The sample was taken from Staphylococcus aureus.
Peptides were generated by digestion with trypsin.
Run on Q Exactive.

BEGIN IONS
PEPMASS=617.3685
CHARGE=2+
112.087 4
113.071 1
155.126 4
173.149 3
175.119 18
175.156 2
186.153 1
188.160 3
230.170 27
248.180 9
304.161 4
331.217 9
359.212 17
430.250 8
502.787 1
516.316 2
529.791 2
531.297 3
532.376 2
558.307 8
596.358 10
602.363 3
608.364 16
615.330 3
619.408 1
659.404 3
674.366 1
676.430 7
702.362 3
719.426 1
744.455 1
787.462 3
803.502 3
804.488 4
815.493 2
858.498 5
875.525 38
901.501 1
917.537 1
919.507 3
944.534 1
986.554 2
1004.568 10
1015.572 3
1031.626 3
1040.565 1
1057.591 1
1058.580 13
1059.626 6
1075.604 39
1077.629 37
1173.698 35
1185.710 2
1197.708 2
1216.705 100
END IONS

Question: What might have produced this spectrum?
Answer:
#1 (tmt)-EAQGSK(tmt)R | 99%

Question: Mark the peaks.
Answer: 175.119 is y1 +R, 532.376 is y2 +K(tmt), 619.408 is y3 +S, 676.430 is y4 +G, 804.488 is y5 +Q, 875.525 is y6 +A, 359.212 is b1 +(tmt)-E, 430.250 is b2 +A, 558.307 is b3 +Q, 615.330 is b4 +G, 702.362 is b5 +S, 1059.626 is b6 +K(tmt), 659.404 is y4-NH3, 787.462 is y5-NH3, 858.498 is y6-NH3, 331.217 is a1, 674.366 is a5, 1031.626 is a6, 608.364 is precursor-H2O²⁺, 112.087 is Imm-R-NH3, 230.170 is cleaved tag